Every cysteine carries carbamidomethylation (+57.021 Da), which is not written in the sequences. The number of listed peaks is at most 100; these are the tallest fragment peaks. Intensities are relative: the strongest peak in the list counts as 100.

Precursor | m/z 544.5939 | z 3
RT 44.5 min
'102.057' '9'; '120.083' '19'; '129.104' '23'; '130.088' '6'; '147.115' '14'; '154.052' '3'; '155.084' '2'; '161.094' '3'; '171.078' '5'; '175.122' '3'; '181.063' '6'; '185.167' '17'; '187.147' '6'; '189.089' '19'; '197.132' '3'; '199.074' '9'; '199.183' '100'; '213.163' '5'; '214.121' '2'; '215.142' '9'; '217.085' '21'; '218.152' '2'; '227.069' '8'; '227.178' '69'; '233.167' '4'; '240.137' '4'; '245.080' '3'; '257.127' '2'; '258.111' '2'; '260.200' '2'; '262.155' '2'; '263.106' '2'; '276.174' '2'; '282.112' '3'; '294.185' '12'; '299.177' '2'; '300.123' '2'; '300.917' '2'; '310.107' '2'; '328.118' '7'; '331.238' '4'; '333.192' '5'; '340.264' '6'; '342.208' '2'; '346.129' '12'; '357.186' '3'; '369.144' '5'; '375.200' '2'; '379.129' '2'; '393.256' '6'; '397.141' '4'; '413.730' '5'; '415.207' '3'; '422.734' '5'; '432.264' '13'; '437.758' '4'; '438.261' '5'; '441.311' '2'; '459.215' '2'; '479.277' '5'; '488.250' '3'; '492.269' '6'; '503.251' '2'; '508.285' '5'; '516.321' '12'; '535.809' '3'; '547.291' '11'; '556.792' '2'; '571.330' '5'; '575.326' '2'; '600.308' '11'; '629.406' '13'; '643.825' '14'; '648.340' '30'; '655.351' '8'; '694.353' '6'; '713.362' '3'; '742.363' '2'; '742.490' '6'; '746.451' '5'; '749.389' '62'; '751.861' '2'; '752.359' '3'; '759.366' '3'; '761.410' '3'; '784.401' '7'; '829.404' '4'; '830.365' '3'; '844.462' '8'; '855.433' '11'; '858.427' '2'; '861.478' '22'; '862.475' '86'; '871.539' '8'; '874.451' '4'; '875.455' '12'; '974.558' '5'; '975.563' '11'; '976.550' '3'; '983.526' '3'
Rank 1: EDTSSEKAEFDVFK (confidence 99%)
Modified residues: none
Elemental formula: C71H106N16O28
Matched intensity: 24%
Bonds covered: 13 of 13
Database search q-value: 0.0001
Protein: Cell division protein FtsZ (ftsZ, A0AAW9K2R4)
Protein's organism: Carnobacterium maltaromaticum
Residues whose order the peaks leave open: none
Annotation:
- y1-H2O, 129.104
- a2, 217.085
- immonium F, 120.083
- y1, 147.115
- y11²⁺, 643.825
- y2, 294.185
- b3, 346.129
- y10²⁺, 600.308
- y7, 855.433
- a1, 102.057
- y5, 655.351
- b2-H2O, 227.069
- y6, 784.401
- b3-H2O, 328.118
- y1-NH3, 130.088
- y3, 393.256
- y12²⁺, 694.353
- y8²⁺, 492.269
- y4, 508.285
- b2, 245.080
- y8, 983.526
- y3²⁺, 197.132
- y13²⁺ 13C, 752.359
- b8-H2O, 830.365
- y13²⁺, 751.861
- y9²⁺, 556.792
- y2-H2O, 276.174
Apparently also in the isolation window: IIDSTGGLALK, charge 2, m/z 544.33; its peaks: b2 227.178, y2 260.200, y3 331.238, b3 342.208, y8 746.451, y9 861.478, y10 974.558

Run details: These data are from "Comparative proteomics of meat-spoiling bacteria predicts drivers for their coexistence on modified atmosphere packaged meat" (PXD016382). Sample details: material: bacterial cells; medium: meat simulation medium; time: exponential growth phase. Proteins were digested with trypsin. Run on Q Exactive HF-X, fragmented with HCD.